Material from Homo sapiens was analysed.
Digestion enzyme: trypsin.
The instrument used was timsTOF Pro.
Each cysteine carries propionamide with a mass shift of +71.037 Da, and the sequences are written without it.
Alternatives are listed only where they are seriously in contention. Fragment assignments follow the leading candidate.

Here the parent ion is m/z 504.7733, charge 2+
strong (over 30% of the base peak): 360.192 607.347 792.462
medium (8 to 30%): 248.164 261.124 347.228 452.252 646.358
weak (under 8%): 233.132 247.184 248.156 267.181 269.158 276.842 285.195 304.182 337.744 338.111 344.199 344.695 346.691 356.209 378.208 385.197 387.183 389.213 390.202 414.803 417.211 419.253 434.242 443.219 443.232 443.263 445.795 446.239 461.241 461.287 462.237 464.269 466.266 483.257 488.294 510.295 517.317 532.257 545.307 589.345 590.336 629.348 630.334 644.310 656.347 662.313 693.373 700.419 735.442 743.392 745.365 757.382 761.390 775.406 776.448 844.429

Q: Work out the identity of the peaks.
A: {"y5": 607.35, "internal-PYV": 360.19, "y7": 792.46, "internal-PY": 261.12, "y8-H2O²⁺": 452.25, "y2": 248.16, "y3": 347.23, "b7": 761.39, "y4": 510.30, "internal-GKPY": 446.24, "b6": 662.31, "internal-PYVT": 461.24, "y6": 735.44, "b6-H2O": 644.31, "y5²⁺": 304.18, "y5-H2O": 589.35, "b8-H2O": 844.43}

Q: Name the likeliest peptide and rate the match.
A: SEGKPYVTK
Match probability: 99%

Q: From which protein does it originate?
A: Spectrin alpha chain, non-erythrocytic 1 (SPTAN1, Q13813), residues 2418 to 2426.

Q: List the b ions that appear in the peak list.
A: b6 and b7.